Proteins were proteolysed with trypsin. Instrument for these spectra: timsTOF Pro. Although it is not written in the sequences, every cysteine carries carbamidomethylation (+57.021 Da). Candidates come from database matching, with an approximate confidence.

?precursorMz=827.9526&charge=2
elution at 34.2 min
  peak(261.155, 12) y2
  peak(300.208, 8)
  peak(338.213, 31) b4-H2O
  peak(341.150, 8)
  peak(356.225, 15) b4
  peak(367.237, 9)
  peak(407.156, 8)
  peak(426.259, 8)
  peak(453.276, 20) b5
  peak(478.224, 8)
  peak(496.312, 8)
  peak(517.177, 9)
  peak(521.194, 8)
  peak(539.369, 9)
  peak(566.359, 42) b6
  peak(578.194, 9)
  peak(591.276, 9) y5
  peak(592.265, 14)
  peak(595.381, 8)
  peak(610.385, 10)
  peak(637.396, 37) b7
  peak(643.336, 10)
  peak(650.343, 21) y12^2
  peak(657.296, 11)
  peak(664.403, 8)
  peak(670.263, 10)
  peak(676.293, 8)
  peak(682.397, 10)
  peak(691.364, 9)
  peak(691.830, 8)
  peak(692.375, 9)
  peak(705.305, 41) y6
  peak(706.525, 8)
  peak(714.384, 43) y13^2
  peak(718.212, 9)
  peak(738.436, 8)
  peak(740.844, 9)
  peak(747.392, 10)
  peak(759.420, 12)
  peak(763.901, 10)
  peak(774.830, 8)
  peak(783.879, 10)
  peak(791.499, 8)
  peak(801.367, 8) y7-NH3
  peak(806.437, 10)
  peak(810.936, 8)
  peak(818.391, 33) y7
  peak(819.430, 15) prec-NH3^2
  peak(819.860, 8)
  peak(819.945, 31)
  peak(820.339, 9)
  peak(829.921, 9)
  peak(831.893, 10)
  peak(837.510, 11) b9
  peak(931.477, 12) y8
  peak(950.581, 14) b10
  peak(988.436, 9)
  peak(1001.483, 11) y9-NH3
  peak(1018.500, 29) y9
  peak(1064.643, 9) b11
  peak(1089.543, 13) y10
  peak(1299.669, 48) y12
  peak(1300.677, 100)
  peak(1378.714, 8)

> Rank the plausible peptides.
GGLKPLASLLNNTDNK [confident]

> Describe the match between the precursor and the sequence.
Calculated m/z: 827.9598; error: -8.7 ppm.

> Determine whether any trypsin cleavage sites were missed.
No missed sites.

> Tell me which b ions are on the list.
b4, b5, b6, b7, b9, b10 and b11.